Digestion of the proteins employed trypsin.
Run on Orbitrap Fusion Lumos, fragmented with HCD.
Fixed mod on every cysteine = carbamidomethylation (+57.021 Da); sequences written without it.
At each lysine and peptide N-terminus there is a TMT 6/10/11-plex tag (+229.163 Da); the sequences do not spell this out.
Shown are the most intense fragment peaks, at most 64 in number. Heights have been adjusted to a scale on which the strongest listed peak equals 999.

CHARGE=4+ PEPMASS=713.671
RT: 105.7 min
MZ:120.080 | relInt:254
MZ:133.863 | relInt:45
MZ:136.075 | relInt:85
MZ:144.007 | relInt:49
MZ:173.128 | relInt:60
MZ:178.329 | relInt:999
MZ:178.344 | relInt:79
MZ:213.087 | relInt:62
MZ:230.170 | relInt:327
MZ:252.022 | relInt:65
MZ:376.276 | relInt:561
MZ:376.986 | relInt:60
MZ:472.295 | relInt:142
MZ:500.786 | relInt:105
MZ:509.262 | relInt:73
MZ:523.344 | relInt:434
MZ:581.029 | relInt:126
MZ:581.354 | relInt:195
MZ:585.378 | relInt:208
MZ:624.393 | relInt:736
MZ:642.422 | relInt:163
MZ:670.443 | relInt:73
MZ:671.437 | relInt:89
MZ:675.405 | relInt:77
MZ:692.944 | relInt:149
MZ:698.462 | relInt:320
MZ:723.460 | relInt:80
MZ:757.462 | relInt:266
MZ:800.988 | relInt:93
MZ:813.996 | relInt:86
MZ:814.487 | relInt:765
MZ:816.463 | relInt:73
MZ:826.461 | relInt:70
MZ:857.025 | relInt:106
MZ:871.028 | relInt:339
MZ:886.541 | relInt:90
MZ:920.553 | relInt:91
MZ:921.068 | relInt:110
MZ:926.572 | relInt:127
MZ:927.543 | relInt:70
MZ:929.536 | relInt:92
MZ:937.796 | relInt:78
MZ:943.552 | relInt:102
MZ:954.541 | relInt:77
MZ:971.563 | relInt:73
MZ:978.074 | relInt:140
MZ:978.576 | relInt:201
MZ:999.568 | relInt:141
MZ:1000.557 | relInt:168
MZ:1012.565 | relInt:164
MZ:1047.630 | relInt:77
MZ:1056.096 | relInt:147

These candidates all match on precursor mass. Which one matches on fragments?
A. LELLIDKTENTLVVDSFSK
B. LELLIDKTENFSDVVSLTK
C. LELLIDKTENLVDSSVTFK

Option: C; peptide: LELLIDKTENLVDSSVTFK. Compare the matched b and y ions: 9 for A, 9 for B and 16 for C.

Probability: 99%
What each peak is: y1+ (376.276), y2+ (523.344), y3+ (624.393), y4+ (723.460), y7+ (1012.565), b2+ (472.295), b3+ (585.378), b4+ (698.462), b6+ (926.572), b7++ (642.422), b8++ (692.944), b9++ (757.462), b10++ (814.487), b11++ (871.028), b12++ (920.553), b13++ (978.074), y13-H2O++ (954.541), b15-H2O++ (1056.096), F immonium (120.080), intact tag (230.170), b13++ 13C (978.576)